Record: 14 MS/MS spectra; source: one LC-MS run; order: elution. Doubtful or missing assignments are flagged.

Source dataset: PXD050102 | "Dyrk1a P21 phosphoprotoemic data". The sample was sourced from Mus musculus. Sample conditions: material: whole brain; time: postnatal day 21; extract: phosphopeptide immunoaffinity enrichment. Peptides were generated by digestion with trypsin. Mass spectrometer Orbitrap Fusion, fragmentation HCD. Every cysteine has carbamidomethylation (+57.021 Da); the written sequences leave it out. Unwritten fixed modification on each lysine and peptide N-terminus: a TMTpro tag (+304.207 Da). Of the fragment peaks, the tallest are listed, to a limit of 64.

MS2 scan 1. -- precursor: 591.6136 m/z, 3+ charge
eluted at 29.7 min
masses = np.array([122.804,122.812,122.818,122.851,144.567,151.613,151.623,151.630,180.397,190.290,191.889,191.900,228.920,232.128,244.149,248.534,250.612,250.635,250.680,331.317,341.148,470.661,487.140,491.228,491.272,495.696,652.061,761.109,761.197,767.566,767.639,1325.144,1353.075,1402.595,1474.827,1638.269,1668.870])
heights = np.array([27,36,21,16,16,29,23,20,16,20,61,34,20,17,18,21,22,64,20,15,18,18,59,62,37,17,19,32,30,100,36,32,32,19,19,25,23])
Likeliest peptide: unknown

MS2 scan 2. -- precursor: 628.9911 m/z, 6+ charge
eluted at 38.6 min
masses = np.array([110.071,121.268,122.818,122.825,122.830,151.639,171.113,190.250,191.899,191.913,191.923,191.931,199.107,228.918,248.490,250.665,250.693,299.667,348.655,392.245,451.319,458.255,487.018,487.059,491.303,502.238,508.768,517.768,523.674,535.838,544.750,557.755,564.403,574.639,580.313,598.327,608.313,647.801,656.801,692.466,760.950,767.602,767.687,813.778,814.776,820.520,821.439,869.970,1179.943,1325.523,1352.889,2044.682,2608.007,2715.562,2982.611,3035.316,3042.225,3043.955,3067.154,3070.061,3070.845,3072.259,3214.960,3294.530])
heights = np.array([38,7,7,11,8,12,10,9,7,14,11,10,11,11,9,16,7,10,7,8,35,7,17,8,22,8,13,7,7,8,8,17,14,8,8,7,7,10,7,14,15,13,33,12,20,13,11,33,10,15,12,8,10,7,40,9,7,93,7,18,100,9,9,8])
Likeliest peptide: none found

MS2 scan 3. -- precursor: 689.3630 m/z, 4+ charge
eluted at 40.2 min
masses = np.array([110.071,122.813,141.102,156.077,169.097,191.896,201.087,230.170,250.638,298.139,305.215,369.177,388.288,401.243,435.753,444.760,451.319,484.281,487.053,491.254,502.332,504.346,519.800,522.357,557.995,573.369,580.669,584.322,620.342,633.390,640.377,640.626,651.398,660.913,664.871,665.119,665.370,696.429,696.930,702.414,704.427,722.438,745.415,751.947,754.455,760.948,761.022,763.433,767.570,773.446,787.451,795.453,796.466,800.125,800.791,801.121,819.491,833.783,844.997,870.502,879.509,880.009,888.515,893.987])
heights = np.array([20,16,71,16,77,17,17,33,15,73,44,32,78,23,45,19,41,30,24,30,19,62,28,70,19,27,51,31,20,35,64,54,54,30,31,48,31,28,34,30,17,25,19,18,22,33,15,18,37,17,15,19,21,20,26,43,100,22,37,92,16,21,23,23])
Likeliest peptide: no peptide assigned

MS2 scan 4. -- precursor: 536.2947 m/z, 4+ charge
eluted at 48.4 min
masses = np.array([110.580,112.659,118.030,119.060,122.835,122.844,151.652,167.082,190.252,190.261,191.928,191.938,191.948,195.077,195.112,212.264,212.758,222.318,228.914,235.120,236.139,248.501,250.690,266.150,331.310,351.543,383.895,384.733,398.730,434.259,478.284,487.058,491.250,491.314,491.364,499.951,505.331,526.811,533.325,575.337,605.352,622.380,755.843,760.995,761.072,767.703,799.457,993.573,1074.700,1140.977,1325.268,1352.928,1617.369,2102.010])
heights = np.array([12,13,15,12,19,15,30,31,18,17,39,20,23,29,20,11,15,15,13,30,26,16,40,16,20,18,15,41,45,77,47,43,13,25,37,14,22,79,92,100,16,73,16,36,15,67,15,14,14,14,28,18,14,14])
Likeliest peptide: EVPS[Phospho]PVPPPHVPPRPR, highly likely
Error: +1.2 ppm; Intensity explained: 35%; Bonds covered: 6 of 15; Taxon: Mus musculus; Order not fixed by the main ion series: P3-V6, P9-V11, P12-R16
Fragment annotation:
351.543: y9+++
383.895: y10+++
434.259: b1
478.284: y8++
505.331: a2
526.811: y9++
533.325: b2
575.337: y10++
605.352: y5-NH3
622.380: y5

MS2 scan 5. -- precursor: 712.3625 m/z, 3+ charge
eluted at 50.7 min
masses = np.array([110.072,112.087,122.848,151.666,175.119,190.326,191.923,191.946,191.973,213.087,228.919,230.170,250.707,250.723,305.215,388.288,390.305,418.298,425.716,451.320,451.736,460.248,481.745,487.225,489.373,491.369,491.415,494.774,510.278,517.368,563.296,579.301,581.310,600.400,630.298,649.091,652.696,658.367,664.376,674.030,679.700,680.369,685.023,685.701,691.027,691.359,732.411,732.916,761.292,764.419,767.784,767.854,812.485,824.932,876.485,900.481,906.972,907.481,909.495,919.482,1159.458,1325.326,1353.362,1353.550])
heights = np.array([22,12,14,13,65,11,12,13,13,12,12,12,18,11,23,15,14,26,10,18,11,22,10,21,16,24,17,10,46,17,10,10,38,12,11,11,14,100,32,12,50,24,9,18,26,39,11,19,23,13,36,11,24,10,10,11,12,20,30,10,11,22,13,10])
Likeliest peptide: IVM[Oxidation]PDLEPSRS[Phospho]PTHR, more likely than not
Fragment annotation:
110.072: immonium H
112.087: immonium R-NH3
175.119: y1
305.215: cleaved tag
390.305: a1
418.298: b1
460.248: y8-H3PO4++
489.373: a2
510.278: y4
517.368: b2
579.301: y5-H3PO4
581.310: y10-H3PO4++
600.400: b3-CH4SO
630.298: y10++
679.700: p-H3PO4+++
691.027: p-CH4SO+++
691.359: p-CH4SO+++ 13C
764.419: b11-H3PO4++
812.485: b5-CH4SO
876.485: b5
919.482: y8-H3PO4

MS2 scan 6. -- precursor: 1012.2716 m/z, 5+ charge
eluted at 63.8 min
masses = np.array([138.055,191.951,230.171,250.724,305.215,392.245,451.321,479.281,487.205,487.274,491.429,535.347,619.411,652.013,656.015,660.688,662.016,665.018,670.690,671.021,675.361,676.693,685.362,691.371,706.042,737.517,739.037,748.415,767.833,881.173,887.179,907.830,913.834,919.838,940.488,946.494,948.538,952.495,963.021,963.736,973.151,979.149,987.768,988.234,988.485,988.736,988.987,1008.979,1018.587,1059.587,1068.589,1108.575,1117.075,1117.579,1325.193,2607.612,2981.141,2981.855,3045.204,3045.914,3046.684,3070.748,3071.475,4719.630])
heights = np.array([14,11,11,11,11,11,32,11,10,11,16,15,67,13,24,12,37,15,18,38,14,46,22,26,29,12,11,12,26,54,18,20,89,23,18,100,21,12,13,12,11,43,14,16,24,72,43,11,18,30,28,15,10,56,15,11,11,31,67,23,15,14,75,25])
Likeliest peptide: none found

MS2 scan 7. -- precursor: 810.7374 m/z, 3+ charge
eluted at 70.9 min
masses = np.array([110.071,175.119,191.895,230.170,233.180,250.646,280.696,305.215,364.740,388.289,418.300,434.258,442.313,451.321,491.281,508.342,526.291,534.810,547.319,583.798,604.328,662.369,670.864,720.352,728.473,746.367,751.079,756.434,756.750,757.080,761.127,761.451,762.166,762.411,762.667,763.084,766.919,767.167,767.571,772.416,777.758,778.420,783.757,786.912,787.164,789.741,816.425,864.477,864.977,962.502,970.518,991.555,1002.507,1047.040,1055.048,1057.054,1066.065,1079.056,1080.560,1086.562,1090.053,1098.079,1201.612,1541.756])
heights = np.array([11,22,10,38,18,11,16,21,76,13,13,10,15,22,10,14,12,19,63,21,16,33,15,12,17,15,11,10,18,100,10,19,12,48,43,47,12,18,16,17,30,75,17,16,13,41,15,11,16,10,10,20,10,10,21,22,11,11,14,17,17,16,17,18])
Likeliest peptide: VRVS[Phospho]PQDANSLM[Oxidation]ANGTLTR, more likely than not
Fragment annotation:
175.119: y1
280.696: b2++
305.215: cleaved tag
364.740: b4-H3PO4++
534.810: b7-H3PO4++
547.319: y5
583.798: b7++
670.864: b10-H3PO4++
728.473: b4-H3PO4

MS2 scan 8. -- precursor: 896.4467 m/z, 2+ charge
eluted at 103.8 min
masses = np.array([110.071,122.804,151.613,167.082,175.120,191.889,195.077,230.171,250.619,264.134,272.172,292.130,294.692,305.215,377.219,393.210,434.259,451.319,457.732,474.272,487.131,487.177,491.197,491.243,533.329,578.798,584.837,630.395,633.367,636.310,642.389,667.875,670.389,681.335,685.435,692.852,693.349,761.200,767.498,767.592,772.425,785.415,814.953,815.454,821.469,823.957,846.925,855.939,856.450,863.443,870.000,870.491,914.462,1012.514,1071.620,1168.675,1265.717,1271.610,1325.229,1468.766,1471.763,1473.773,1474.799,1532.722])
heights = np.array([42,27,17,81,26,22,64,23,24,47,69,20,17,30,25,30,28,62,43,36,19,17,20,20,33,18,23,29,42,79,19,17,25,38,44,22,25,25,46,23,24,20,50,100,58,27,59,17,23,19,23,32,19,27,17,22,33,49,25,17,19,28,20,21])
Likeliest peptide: not identified

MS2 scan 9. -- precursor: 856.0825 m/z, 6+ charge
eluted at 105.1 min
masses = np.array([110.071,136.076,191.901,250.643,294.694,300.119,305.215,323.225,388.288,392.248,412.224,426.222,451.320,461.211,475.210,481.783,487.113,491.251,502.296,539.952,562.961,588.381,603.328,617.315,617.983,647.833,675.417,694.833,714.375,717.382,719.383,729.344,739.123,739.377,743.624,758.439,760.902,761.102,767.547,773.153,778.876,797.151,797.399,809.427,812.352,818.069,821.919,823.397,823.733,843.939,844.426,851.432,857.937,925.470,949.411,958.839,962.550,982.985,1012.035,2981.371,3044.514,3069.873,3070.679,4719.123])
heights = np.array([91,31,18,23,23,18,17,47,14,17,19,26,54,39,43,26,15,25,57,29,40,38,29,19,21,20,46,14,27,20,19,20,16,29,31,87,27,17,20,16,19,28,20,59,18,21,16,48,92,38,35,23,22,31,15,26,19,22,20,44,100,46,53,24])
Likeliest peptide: unknown

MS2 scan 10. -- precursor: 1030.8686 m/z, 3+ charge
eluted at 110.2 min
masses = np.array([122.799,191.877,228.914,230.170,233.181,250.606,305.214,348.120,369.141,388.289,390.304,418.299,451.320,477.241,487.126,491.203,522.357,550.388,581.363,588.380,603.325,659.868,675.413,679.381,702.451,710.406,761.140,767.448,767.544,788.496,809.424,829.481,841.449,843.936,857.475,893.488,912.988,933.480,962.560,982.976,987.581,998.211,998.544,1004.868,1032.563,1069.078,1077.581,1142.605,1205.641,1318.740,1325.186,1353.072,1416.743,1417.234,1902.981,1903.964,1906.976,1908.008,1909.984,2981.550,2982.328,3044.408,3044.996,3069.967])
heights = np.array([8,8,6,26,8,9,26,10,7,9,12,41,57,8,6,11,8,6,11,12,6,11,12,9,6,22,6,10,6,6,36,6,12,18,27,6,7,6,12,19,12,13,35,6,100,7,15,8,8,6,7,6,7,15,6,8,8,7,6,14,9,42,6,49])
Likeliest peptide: IYEFPET[Phospho]DDEEENKLVK, more likely than not
Fragment annotation:
305.214: cleaved tag
390.304: a1
418.299: b1
451.320: y1
550.388: y2
581.363: b2
710.406: b3
829.481: a4
857.475: b4
998.211: p-H3PO4+++
998.544: p-H3PO4+++ 13C

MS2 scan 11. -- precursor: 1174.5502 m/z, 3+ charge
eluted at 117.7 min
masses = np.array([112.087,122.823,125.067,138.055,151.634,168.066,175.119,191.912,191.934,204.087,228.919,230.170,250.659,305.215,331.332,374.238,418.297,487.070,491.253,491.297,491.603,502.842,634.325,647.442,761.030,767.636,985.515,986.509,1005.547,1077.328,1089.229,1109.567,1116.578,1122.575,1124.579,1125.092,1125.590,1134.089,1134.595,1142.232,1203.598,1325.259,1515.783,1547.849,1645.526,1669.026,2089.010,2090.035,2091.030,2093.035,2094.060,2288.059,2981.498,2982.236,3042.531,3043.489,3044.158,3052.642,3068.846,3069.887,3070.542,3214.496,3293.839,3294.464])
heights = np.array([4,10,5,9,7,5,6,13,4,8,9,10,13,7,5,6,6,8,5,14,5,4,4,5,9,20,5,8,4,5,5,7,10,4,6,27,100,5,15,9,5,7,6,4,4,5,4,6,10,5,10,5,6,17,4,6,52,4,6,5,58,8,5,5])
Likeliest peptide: no reliable match

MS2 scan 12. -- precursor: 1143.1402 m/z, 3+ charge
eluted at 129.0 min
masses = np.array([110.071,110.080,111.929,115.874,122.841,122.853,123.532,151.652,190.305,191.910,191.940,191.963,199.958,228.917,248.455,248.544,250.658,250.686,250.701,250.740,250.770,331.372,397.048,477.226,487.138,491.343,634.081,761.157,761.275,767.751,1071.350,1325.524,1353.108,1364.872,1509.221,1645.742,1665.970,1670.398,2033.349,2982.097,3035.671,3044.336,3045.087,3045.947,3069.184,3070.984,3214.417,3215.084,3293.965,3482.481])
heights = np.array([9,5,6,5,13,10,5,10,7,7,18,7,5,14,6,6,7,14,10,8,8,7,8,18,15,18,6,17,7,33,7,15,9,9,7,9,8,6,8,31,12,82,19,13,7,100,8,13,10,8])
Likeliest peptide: no peptide assigned

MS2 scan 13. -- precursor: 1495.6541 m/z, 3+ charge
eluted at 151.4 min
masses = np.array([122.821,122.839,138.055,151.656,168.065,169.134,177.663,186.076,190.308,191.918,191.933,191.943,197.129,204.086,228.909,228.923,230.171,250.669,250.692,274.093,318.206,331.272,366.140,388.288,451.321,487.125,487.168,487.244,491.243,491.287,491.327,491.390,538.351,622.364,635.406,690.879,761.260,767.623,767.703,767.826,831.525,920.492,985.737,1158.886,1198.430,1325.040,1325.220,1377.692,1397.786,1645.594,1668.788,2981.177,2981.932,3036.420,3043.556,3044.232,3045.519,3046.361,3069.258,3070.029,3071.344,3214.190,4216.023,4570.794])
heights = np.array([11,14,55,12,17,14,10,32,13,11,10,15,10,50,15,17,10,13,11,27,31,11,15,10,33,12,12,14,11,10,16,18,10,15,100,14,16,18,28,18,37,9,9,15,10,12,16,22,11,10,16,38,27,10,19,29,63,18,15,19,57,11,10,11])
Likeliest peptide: none found

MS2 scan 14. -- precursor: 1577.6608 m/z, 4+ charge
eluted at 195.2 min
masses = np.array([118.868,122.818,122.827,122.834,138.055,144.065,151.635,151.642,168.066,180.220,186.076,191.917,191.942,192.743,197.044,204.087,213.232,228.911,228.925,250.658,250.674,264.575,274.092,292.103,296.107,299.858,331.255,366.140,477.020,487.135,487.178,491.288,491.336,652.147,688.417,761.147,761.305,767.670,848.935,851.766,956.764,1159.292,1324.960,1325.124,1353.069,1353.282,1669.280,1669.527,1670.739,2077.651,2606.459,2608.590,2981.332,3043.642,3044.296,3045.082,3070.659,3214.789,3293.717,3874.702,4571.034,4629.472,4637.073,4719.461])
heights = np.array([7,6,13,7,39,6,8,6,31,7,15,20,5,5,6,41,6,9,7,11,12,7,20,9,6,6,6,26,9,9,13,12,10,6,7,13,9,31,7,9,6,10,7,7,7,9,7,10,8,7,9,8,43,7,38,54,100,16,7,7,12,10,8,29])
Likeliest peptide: no reliable match